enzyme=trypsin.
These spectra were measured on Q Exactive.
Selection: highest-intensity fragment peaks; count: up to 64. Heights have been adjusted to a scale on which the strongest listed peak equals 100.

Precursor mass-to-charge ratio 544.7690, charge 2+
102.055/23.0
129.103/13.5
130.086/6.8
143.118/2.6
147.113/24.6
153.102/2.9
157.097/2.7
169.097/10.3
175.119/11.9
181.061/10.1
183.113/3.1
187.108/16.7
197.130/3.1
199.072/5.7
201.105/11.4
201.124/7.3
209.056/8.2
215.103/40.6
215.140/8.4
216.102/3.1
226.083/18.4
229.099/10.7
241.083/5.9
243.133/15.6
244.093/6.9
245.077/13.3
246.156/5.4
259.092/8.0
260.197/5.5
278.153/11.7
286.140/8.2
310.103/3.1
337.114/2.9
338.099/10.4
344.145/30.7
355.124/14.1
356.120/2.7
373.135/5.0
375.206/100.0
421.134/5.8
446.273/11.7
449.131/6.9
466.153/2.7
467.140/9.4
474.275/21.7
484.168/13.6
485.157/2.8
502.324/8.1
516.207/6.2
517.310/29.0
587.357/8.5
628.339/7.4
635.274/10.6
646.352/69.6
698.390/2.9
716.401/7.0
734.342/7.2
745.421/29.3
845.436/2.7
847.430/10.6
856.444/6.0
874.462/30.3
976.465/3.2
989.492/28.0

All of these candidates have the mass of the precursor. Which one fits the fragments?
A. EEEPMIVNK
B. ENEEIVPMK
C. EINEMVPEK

Candidate B.

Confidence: 99%
Ion assignments:
102.055: a1
129.103: y1-H2O
130.086: y1-NH3
147.113: y1
226.083: b2-H2O
244.093: b2
278.153: y2
355.124: b3-H2O
373.135: b3
375.206: y3
474.275: y4
484.168: b4-H2O
587.357: y5
698.390: y6-H2O
716.401: y6
845.436: y7